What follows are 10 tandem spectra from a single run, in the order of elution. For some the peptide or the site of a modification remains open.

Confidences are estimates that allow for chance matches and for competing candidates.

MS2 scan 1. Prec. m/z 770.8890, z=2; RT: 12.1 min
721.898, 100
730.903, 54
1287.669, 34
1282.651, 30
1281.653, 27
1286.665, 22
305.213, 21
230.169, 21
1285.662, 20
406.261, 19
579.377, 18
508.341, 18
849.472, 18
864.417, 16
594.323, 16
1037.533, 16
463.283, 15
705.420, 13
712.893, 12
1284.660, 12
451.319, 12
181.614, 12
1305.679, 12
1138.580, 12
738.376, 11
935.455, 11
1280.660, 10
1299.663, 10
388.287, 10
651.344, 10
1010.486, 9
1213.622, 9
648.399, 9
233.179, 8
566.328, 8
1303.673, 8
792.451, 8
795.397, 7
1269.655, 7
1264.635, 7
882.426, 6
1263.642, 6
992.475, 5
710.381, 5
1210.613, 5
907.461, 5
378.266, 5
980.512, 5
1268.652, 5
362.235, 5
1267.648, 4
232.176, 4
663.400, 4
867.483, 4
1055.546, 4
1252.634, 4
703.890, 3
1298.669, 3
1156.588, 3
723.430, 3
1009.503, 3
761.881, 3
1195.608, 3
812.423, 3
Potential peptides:
- (+304.21)-TGMGSGS(+79.97)AGK(+304.21), secure, 99%
Chemical formula: C48[13C]14H108N13[15N]4O23PS | Monoisotopic mass: 1539.7613 Da | Backbone bonds with an ion: 9 of 9 | From protein: C2 domain-containing protein 5 (C2CD5, Q86YS7) | Position in protein: 317-326 | Measured neutral mass: 1539.763 Da
Fragment assignments: 721.90 -> p-H3PO4++, 305.21 -> cleaved tag, 406.26 -> b1, 579.38 -> y3, 508.34 -> y2, 849.47 -> y7-H3PO4, 864.42 -> b7-H3PO4, 594.32 -> b3, 1037.53 -> y9-H3PO4, 463.28 -> b2, 705.42 -> y5-H3PO4, 451.32 -> y1, 738.38 -> b5, 935.46 -> b8-H3PO4, 651.34 -> b4, 648.40 -> y4-H3PO4, 566.33 -> a3, 792.45 -> y6-H3PO4, 795.40 -> b6, 992.48 -> b9-H3PO4, 710.38 -> a5, 378.27 -> a1, 980.51 -> y8-H3PO4, 761.88 -> p-H2O++

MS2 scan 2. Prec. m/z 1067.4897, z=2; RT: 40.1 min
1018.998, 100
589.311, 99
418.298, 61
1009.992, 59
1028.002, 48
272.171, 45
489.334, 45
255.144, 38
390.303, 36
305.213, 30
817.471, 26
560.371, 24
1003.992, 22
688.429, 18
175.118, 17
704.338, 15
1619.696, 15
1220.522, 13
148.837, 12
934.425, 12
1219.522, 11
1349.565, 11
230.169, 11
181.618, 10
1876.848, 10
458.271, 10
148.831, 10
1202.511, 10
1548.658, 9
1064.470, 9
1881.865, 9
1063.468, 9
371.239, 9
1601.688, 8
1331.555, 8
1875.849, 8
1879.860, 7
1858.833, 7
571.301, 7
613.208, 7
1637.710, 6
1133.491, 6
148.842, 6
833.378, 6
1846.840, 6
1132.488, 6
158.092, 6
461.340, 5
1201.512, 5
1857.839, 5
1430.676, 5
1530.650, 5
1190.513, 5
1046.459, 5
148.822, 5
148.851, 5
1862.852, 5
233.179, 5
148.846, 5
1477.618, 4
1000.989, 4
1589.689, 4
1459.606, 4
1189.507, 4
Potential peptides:
- (+304.21)-LAAQESS(+79.97)ETEDMSVPR, favoured, 70%
- (+304.21)-LAAQES(+79.97)SETEDMSVPR, outside chance, 30%
Same sequence; the site is what is uncertain.
From protein: WASH complex subunit 2A (WASHC2A, Q641Q2) | Position in protein: 1048-1063 | Measured neutral mass: 2132.965 Da
Fragment assignments (first sequence): 589.31 -> y5, 418.30 -> b1, 272.17 -> y2, 489.33 -> b2, 255.14 -> y2-NH3, 390.30 -> a1, 305.21 -> cleaved tag, 817.47 -> b5, 560.37 -> b3, 688.43 -> b4, 175.12 -> y1, 704.34 -> y6, 1220.52 -> y11-H3PO4 13C, 934.43 -> y8, 1219.52 -> y11-H3PO4, 458.27 -> y4, 1064.47 -> y9 13C, 1063.47 -> y9, 371.24 -> y3, 571.30 -> y5-H2O, 1133.49 -> y10-H3PO4 13C, 833.38 -> y7, 1132.49 -> y10-H3PO4, 158.09 -> y1-NH3, 461.34 -> a2

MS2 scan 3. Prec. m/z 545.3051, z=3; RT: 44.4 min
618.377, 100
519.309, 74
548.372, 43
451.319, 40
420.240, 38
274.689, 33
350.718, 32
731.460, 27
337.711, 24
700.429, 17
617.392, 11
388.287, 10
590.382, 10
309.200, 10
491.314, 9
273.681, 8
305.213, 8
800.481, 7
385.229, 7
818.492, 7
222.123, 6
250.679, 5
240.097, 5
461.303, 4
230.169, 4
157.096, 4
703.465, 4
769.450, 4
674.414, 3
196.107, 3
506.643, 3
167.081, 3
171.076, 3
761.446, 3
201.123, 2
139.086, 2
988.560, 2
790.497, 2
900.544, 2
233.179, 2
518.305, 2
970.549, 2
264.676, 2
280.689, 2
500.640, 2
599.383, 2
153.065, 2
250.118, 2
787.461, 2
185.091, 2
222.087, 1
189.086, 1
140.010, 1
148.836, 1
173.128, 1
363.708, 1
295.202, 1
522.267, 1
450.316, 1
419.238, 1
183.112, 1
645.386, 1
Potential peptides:
- (+304.21)-DVVLSTS(+79.97)PK(+304.21), secure, 98%
Chemical formula: C57[13C]14H123N12[15N]4O24P | Monoisotopic mass: 1632.8985 Da | Backbone bonds with an ion: 7 of 8 | From protein: Ubiquitin carboxyl-terminal hydrolase 36 (USP36, Q9P275) | Position in protein: 576-584 | Measured neutral mass: 1632.893 Da
Fragment assignments: 618.38 -> b3, 519.31 -> b2, 548.37 -> y2, 451.32 -> y1, 420.24 -> b1, 274.69 -> y2++, 731.46 -> b4, 617.39 -> y3-H3PO4, 590.38 -> a3, 309.20 -> y3-H3PO4++, 491.31 -> a2, 305.21 -> cleaved tag, 800.48 -> b5-H2O, 818.49 -> b5, 703.47 -> a4, 171.08 -> internal ST-H2O, 201.12 -> internal LS, 988.56 -> b7-H3PO4, 790.50 -> a5, 189.09 -> internal ST, 173.13 -> internal LS-CO, 183.11 -> internal LS-H2O

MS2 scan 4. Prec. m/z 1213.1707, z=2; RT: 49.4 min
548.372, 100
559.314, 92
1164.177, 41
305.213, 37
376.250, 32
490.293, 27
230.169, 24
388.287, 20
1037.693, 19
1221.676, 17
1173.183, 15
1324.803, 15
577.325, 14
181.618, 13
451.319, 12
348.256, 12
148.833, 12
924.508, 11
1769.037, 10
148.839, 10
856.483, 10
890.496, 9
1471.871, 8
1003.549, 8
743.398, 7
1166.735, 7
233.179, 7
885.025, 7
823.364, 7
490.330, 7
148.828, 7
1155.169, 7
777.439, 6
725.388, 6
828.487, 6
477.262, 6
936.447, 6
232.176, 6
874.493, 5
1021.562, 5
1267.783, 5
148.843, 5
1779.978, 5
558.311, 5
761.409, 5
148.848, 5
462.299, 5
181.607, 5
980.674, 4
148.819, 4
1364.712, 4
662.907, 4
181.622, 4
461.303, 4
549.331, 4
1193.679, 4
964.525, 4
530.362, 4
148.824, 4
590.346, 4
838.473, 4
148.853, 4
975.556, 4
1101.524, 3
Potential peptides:
- (+304.21)-ANS(+79.97)PSLFGTEGK(+304.21)PK(+304.21), secure, 99%
Chemical formula: C87[13C]21H177N20[15N]6O33P | Monoisotopic mass: 2424.3236 Da | Backbone bonds with an ion: 11 of 13 | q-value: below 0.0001 | From protein: SH3 domain-containing kinase-binding protein 1 (SH3KBP1, Q96B97) | Position in protein: 585-598 | Measured neutral mass: 2424.327 Da
Fragment assignments: 548.37 -> y2, 559.31 -> b3-H3PO4, 1164.18 -> p-H3PO4++, 305.21 -> cleaved tag, 376.25 -> b1, 490.29 -> b2, 1037.69 -> y4, 1324.80 -> y7, 451.32 -> y1, 348.26 -> a1, 1769.04 -> y11, 856.48 -> b6-H3PO4, 890.50 -> b12-H3PO4++, 1471.87 -> y8, 1003.55 -> b7-H3PO4, 743.40 -> b5-H3PO4, 1166.74 -> y5, 885.03 -> y11++, 823.36 -> b5-H2O, 490.33 -> internal GK(+304.21), 936.45 -> b6-H2O, 1267.78 -> y6, 1779.98 -> b12-H3PO4, 462.30 -> a2, 980.67 -> y3, 662.91 -> y7++, 530.36 -> y2-H2O, 1101.52 -> b7

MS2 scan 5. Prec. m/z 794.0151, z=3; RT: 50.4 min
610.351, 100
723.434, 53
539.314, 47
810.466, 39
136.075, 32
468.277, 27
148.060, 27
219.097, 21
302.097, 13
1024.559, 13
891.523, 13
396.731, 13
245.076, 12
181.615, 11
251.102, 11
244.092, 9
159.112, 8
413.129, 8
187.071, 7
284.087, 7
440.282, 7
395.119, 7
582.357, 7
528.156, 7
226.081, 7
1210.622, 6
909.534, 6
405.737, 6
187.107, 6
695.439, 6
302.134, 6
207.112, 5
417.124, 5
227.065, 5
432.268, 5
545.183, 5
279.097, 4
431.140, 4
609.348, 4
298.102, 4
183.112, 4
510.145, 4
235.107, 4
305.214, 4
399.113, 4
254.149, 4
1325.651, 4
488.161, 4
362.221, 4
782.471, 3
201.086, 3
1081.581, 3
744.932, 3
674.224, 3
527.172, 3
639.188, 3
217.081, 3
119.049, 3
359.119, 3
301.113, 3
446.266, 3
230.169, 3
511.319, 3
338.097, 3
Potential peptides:
- (+304.21)-YAALSVDGEDENEGEDYAE, secure, 99%
Chemical formula: C94[13C]7H147N21[15N]2O43 | Monoisotopic mass: 2379.0199 Da | Backbone bonds with an ion: 12 of 18 | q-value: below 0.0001 | From protein: Eukaryotic translation initiation factor 4B (EIF4B, P23588) | Position in protein: 593-611 | Measured neutral mass: 2379.023 Da
Fragment assignments: 610.35 -> b3, 723.43 -> b4, 539.31 -> b2, 810.47 -> b5, 136.08 -> imm(Y), 468.28 -> b1, 148.06 -> y1, 219.10 -> y2, 302.10 -> internal DGE, 1024.56 -> b7, 891.52 -> b6-H2O, 245.08 -> internal ED, 251.10 -> internal DY-CO, 244.09 -> internal EN, 159.11 -> internal SV-CO, 187.07 -> internal GE, 284.09 -> internal DGE-H2O, 440.28 -> a1, 582.36 -> a3, 226.08 -> internal EN-H2O, 1210.62 -> b9, 909.53 -> b6, 187.11 -> internal SV, 695.44 -> a4, 302.13 -> internal SVD, 207.11 -> internal YA-CO, 417.12 -> internal DGED, 227.07 -> internal ED-H2O, 279.10 -> internal DY, 431.14 -> internal GEDE, 235.11 -> internal YA, 305.21 -> cleaved tag, 1325.65 -> b10, 488.16 -> internal EDEN, 782.47 -> a5, 201.09 -> y2-H2O, 1081.58 -> b8, 217.08 -> internal ED-CO, 359.12 -> internal DEN, 301.11 -> internal NEG, 511.32 -> a2

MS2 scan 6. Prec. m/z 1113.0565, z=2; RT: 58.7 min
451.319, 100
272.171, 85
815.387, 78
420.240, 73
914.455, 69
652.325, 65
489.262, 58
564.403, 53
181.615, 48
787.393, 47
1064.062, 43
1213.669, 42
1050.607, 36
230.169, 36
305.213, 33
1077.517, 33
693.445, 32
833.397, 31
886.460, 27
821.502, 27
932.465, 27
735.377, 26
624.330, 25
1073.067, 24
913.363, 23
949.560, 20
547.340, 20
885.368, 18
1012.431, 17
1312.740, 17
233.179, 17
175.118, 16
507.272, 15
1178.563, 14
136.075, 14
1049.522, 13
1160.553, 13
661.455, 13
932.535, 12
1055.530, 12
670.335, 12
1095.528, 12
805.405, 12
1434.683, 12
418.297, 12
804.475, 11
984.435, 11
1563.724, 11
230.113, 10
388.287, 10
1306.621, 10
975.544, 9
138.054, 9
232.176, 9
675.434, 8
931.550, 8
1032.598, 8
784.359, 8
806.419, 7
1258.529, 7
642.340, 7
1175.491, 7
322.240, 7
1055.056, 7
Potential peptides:
- (+304.21)-DS(+79.97)YYVYTQQELK(+304.21), secure, 99%
Chemical formula: C86[13C]14H152N17[15N]4O33P | Monoisotopic mass: 2224.0950 Da | Backbone bonds with an ion: 9 of 11 | From protein: Dedicator of cytokinesis protein 5 (DOCK5, Q9H7D0) | Position in protein: 1286-1297 | Measured neutral mass: 2224.098 Da
Fragment assignments: 451.32 -> y1, 815.39 -> b4-H3PO4, 420.24 -> b1, 914.46 -> b5-H3PO4, 652.33 -> b3-H3PO4, 489.26 -> b2-H3PO4, 564.40 -> y2, 1064.06 -> p-H3PO4++, 1213.67 -> y7, 1050.61 -> y6, 305.21 -> cleaved tag, 1077.52 -> b6-H3PO4, 693.45 -> y3, 821.50 -> y4, 913.36 -> b4, 949.56 -> y5, 885.37 -> a4, 1012.43 -> b5, 1312.74 -> y8, 1178.56 -> b7-H3PO4, 136.08 -> imm(Y), 932.54 -> y5-NH3, 1434.68 -> b9-H3PO4, 804.48 -> y4-NH3, 984.44 -> a5, 1563.72 -> b10-H3PO4, 230.11 -> internal TQ, 1306.62 -> b8-H3PO4, 675.43 -> y3-H2O, 931.55 -> y5-H2O, 1032.60 -> y6-H2O, 1258.53 -> b7-H2O, 1175.49 -> b6

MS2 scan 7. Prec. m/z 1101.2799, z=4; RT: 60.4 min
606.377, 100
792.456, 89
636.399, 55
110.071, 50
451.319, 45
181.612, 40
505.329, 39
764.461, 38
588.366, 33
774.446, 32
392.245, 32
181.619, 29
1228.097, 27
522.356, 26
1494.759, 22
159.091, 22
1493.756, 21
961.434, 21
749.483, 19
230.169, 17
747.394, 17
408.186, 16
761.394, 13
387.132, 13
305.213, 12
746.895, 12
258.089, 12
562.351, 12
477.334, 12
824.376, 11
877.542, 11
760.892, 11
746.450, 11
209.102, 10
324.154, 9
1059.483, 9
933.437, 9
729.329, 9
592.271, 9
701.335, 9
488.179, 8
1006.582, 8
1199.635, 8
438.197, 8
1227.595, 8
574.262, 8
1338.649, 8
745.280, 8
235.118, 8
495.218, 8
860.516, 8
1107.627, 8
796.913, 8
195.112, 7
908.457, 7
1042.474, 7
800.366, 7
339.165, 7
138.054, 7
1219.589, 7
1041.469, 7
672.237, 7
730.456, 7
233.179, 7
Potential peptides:
- (+304.21)-SLTWPPSGS(+79.97)PSHAGTTPPENGLSEHPC(+57.02)ETEQINAK(+304.21), favoured, 65%
- (+304.21)-SLTWPPS(+79.97)GSPSHAGTTPPENGLSEHPC(+57.02)ETEQINAK(+304.21), outside chance, 20%
- (+304.21)-SLTWPPSGSPS(+79.97)HAGTTPPENGLSEHPC(+57.02)ETEQINAK(+304.21), outside chance, 5%
Same sequence; the site is what is uncertain.
From protein: Nuclear autoantigen Sp-100 (SP100, P23497) | Position in protein: 183-217 | Measured neutral mass: 4401.090 Da
Fragment assignments (first sequence): 606.38 -> b3, 792.46 -> b4, 636.40 -> y3, 110.07 -> imm(H), 451.32 -> y1, 505.33 -> b2, 764.46 -> a4, 588.37 -> b3-H2O, 774.45 -> b4-H2O, 392.25 -> b1, 522.36 -> y2, 1494.76 -> y10 13C, 159.09 -> imm(W), 1493.76 -> y10, 749.48 -> y4, 761.39 -> b12-H3PO4++ 13C, 387.13 -> internal PC(+57.02)E, 305.21 -> cleaved tag, 258.09 -> internal PC(+57.02), 477.33 -> a2, 877.54 -> y5, 760.89 -> b12-H3PO4++, 209.10 -> internal HA, 324.15 -> internal PPE, 488.18 -> internal PC(+57.02)ET, 1006.58 -> y6, 1199.64 -> b9-H3PO4, 438.20 -> internal PPEN, 1227.60 -> y19++, 745.28 -> internal PC(+57.02)ETEQ, 235.12 -> internal HP, 495.22 -> internal PPENG, 860.52 -> y5-NH3, 1107.63 -> y7, 195.11 -> internal PP, 339.17 -> internal PPSG

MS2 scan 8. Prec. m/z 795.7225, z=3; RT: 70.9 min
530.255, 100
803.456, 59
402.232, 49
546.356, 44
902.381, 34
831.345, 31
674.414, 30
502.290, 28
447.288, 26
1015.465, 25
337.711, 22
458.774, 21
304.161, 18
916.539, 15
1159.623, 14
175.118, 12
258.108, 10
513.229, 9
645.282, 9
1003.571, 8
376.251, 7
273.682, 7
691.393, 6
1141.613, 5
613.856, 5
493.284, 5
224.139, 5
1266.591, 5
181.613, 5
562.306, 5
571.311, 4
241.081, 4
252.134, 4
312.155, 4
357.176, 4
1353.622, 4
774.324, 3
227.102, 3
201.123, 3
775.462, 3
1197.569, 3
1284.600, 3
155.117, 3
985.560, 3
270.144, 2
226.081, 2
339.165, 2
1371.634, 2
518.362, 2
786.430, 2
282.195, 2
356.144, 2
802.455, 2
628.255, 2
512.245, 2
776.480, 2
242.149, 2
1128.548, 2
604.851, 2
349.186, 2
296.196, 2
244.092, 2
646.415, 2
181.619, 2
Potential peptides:
- (+304.21)-AAVQELSSS(+79.97)ILAGEDPEER, favoured, 80%
- (+304.21)-AAVQELSS(+79.97)SILAGEDPEER, outside chance, 15%
Same sequence; the site is what is uncertain.
From protein: Presenilin-1 (PSEN1, P49768) | Position in protein: 359-377 | Measured neutral mass: 2384.146 Da
Fragment assignments (first sequence): 530.26 -> y4, 803.46 -> b5, 546.36 -> b3, 902.38 -> y8, 831.35 -> y7, 674.41 -> b4, 447.29 -> b2, 1015.47 -> y9, 304.16 -> y2, 916.54 -> b6, 1159.62 -> b9-H3PO4, 175.12 -> y1, 258.11 -> internal QE, 513.23 -> y4-NH3, 645.28 -> y5, 1003.57 -> b7, 376.25 -> b1, 357.18 -> internal VQE, 774.32 -> y6, 227.10 -> internal PE, 201.12 -> internal LS, 775.46 -> a5, 1197.57 -> y11-H3PO4, 1284.60 -> y12-H3PO4, 985.56 -> b7-H2O, 339.17 -> internal VQE-H2O, 1371.63 -> y13-H3PO4, 518.36 -> a3, 786.43 -> b5-NH3, 356.14 -> internal PEE, 628.26 -> y5-NH3, 512.25 -> y4-H2O, 242.15 -> internal LAG, 1128.55 -> y10, 646.42 -> a4

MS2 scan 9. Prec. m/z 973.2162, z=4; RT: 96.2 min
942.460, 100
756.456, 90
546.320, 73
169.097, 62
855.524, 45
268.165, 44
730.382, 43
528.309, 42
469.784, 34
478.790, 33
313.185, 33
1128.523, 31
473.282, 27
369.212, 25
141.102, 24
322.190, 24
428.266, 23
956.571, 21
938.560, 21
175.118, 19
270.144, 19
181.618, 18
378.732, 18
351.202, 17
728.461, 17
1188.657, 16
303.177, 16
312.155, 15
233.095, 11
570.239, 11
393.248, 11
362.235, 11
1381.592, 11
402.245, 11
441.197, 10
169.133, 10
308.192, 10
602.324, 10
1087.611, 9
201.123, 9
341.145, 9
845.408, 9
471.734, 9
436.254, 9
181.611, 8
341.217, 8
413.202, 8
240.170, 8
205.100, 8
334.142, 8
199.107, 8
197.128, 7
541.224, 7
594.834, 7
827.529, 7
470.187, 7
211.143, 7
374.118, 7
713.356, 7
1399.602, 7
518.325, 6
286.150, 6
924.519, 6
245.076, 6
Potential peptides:
- (+304.21)-GPSPLVTMTPAVPAVTPVDEESS(+79.97)DGEPDQEAVQR, outside chance, 35%
- (+304.21)-GPSPLVTMTPAVPAVTPVDEES(+79.97)SDGEPDQEAVQR, outside chance, 35%
- (+304.21)-GPSPLVTMTPAVPAVT(+79.97)PVDEESSDGEPDQEAVQR, outside chance, 25%
Same sequence; the site is what is uncertain.
From protein: Isoform 4 of Serine/threonine-protein kinase SIK3 (SIK3, Q9Y2K2-8) | Position in protein: 522-555 | Measured neutral mass: 3888.836 Da
Fragment assignments (first sequence): 942.46 -> y8, 756.46 -> b5, 546.32 -> b3, 169.10 -> internal PA, 855.52 -> b6, 268.17 -> internal PAV, 730.38 -> y6, 528.31 -> b3-H2O, 1128.52 -> y10, 473.28 -> y4, 369.21 -> internal TPAV, 141.10 -> internal PA-CO, 956.57 -> b7, 938.56 -> b7-H2O, 175.12 -> y1, 270.14 -> internal TPA, 728.46 -> a5, 1188.66 -> b9, 303.18 -> y2, 312.16 -> internal PVD, 233.10 -> internal TM, 570.24 -> internal PVDEE, 362.24 -> b1, 402.25 -> y3, 441.20 -> internal PVDE, 169.13 -> internal VP-CO, 602.32 -> y5, 1087.61 -> b8, 201.12 -> internal VT, 341.15 -> internal PDQ, 845.41 -> y7, 471.73 -> y8++, 436.25 -> internal PAVPA, 413.20 -> internal TPVD, 205.10 -> internal TM-CO, 334.14 -> internal TMT, 199.11 -> internal TP, 197.13 -> internal VP, 541.22 -> internal PDQEA, 827.53 -> a6, 470.19 -> internal EPDQ, 211.14 -> internal PL, 374.12 -> internal DEE, 713.36 -> y6-NH3, 1399.60 -> y13-H3PO4, 518.33 -> a3, 286.15 -> y2-NH3, 245.08 -> internal DE

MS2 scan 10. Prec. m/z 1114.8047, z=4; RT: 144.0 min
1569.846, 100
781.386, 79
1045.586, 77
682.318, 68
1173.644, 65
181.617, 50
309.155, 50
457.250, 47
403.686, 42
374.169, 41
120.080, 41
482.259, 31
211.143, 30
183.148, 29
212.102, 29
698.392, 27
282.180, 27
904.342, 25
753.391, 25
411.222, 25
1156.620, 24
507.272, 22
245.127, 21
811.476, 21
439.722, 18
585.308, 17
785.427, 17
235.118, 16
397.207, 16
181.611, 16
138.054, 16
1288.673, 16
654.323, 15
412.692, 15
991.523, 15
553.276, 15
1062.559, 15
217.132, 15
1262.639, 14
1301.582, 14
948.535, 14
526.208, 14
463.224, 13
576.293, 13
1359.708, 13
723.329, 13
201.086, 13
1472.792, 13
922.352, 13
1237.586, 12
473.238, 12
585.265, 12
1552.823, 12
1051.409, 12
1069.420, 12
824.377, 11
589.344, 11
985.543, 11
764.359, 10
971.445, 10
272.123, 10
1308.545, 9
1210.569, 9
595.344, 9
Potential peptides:
- (+304.21)-SDS(+79.97)M(+15.99)TFLGC(+57.02)IPPNPFEVPLAEAIPLADQPHLLQPNAR, probable, 90%
Chemical formula: C190[13C]7H309N48[15N]2O61PS2 | Monoisotopic mass: 4455.1969 Da | Backbone bonds with an ion: 14 of 36 | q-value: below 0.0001 | From protein: E3 ubiquitin-protein ligase UBR5 (UBR5, O95071) | Position in protein: 2026-2062 | Measured neutral mass: 4455.190 Da
Fragment assignments: 1569.85 -> y14, 1045.59 -> y9, 682.32 -> internal PPNPFE, 1173.64 -> y10, 309.16 -> internal PPN, 457.25 -> y4, 374.17 -> internal PFE, 120.08 -> imm(F), 482.26 -> internal PLAEA, 211.14 -> internal IP, 183.15 -> internal IP-CO, 212.10 -> internal PN, 698.39 -> y6, 282.18 -> internal PLA, 904.34 -> b5-H2O, 411.22 -> internal PLAE, 1156.62 -> y10-NH3, 507.27 -> b2, 245.13 -> internal PF, 811.48 -> y7, 585.31 -> y5, 785.43 -> y14++, 235.12 -> internal PH, 397.21 -> internal PLAD, 1288.67 -> y11, 553.28 -> internal PPNPF, 217.13 -> internal PF-CO, 1301.58 -> b9-H3PO4, 948.54 -> y8, 576.29 -> b3-H3PO4, 1359.71 -> y12, 723.33 -> b4-H3PO4, 201.09 -> internal AE, 1472.79 -> y13, 922.35 -> b5, 473.24 -> internal PFEV, 585.27 -> internal PNPFE, 1552.82 -> y14-NH3, 1051.41 -> b6-H2O, 1069.42 -> b6, 824.38 -> b5-H3PO4, 589.34 -> internal PHLLQ, 971.45 -> b6-H3PO4, 272.12 -> internal AEA, 595.34 -> internal PLAEAI

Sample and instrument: Source species: Homo sapiens. Protease for the digest: trypsin. Instrument: Orbitrap Eclipse (fragmentation by HCD).